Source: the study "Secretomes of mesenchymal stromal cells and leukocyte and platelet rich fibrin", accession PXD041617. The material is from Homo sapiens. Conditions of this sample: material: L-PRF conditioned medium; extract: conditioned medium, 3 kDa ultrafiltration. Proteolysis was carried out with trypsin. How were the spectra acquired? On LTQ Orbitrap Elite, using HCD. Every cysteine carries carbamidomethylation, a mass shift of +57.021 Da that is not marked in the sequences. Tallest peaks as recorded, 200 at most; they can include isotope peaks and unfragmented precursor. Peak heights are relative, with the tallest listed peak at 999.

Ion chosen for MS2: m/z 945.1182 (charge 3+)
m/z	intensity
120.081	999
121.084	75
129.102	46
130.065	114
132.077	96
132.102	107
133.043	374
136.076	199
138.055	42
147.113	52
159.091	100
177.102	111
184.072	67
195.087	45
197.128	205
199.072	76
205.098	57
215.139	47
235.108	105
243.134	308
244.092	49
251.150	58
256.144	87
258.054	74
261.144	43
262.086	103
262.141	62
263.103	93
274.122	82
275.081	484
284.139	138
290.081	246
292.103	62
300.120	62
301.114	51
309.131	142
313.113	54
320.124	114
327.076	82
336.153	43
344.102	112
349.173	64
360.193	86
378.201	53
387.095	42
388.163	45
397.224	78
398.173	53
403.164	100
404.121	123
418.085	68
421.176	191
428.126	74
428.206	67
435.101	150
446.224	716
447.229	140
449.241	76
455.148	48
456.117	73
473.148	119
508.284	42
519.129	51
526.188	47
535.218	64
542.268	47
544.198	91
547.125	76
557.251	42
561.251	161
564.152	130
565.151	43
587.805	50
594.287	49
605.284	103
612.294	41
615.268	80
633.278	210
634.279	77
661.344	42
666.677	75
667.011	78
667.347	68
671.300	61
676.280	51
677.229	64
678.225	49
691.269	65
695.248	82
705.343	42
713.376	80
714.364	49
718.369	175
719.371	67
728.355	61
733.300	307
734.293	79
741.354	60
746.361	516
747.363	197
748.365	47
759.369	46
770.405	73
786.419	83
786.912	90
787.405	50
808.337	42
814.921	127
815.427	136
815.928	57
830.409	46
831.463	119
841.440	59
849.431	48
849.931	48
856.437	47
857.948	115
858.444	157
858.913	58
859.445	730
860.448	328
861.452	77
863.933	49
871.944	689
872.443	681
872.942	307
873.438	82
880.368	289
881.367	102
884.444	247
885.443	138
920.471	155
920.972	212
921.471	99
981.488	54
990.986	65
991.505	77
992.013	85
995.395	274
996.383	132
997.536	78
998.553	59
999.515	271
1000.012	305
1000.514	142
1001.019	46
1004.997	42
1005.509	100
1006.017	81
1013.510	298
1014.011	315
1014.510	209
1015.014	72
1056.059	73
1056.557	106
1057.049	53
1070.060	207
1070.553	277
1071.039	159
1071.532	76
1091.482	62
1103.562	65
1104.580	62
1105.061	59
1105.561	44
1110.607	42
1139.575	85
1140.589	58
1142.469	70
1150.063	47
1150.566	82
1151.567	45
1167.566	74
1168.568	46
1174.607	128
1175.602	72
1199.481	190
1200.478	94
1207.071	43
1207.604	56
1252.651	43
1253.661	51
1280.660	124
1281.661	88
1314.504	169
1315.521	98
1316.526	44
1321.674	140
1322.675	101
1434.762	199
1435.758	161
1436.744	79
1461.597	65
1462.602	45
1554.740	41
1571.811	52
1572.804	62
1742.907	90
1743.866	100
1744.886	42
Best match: GFFGSHLLPFAFLHGNPWLCNCEI [firm, 99%]
Monoisotopic mass: 2832.3305 Da
Precursor error: +0.8 ppm
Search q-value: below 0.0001
Source protein: Platelet glycoprotein Ib alpha chain (GP1BA, P07359)
Measured neutral mass: 2832.333 Da
Specificity: one end was not made by the enzyme
Order not shown by the fragments: G1-F2, F3-H6, P9-F10
Annotation:
  120.08 immonium F
  121.08 immonium F isotope
  132.10 y1
  133.04 immonium C(cam)
  159.09 immonium W
  177.10 a2
  205.10 b2
  243.13 y2-H2O
  261.14 y2
  309.13 internal HGN
  388.16 internal LCN
  397.22 internal PWL
  403.16 y3-H2O
  404.12 internal NCE
  421.18 y3
  535.22 y4
  557.25 internal PWLC
  564.15 internal CNCE
  565.15 internal CNCE isotope
  587.81 b11²⁺
  605.28 a6
  615.27 b6-H2O
  633.28 b6
  634.28 b6 isotope
  661.34 b12²⁺
  671.30 internal PWLCN
  695.25 y5
  713.38 internal PFAFLH
  718.37 a7
  719.37 a7 isotope
  728.36 b7-H2O
  746.36 b7
  747.36 b7 isotope
  748.37 b7 2nd isotope
  786.42 b14²⁺
  808.34 y6
  814.92 b15²⁺
  815.43 b15²⁺ isotope
  815.93 b15²⁺ 2nd isotope
  841.44 b8-H2O
  859.45 b8
  860.45 b8 isotope
  861.45 b8 2nd isotope
  871.94 b16²⁺
  872.44 b16²⁺ isotope
  872.94 b16²⁺ 2nd isotope
  873.44 b16²⁺ 3rd isotope
  920.47 b17²⁺
  920.97 b17²⁺ isotope
  921.47 b17²⁺ 2nd isotope
  1005.00 b18-NH3²⁺
  1013.51 b18²⁺
  1014.01 b18²⁺ isotope
  1014.51 b18²⁺ 2nd isotope
  1015.01 b18²⁺ 3rd isotope
  1070.06 b19²⁺
  1070.55 b19²⁺ isotope
  1103.56 b10
  1150.06 b20²⁺
  1150.57 b20²⁺ isotope
  1174.61 b11
  1175.60 b11 isotope
  1321.67 b12
  1322.68 b12 isotope
  1434.76 b13
  1435.76 b13 isotope
  1571.81 b14
  1572.80 b14 isotope